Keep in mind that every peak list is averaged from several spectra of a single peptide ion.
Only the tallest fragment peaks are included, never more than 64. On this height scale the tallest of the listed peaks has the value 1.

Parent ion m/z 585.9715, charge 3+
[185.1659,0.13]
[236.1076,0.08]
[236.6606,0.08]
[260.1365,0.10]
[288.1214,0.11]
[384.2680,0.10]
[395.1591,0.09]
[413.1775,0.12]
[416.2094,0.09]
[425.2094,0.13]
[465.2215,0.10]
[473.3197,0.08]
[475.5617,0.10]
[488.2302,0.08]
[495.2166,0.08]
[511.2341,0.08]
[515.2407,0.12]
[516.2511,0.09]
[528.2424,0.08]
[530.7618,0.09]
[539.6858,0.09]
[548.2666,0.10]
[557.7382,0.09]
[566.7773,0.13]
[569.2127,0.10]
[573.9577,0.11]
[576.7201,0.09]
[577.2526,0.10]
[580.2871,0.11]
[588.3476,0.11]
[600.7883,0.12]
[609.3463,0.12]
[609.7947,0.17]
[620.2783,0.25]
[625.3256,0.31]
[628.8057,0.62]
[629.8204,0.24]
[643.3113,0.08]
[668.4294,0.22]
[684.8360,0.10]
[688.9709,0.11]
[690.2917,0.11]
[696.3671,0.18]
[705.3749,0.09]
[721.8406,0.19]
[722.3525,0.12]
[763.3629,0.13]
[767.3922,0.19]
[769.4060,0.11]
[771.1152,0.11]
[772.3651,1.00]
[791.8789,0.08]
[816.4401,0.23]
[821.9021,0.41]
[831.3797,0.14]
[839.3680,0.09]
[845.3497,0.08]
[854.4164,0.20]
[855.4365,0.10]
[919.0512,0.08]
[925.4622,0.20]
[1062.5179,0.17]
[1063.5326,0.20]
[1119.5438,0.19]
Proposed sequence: LVTWHGHASAASLFMK, probability 0.99
Mods: none; Backbone bonds with an ion: 13 of 15; Residues whose order the peaks leave open: F14-K16
Peak identities: 425.21 (y3+), 625.33 (y5+), 696.37 (y6+), 767.39 (y7+), 854.42 (y8+), 925.46 (y9+), 1062.52 (y10+), 1119.54 (y11+), 628.81 (y12++), 721.84 (y13++), 772.37 (y14++), 515.24 (y14+++), 821.90 (y15++), 548.27 (y15+++), 416.21 (b7++), 530.76 (b10++), 609.79 (b12++), 260.14 (y2-H2O+), 620.28 (y12-NH3++), 763.36 (y14-H2O++), 600.79 (b12-H2O++), 185.17 (a2+), 580.29 (precursor-NH3+++), 722.35 (y13++ 13C), 1063.53 (y10+ 13C)

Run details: Taxon: Zea mays. Ion dissociation was performed by CID.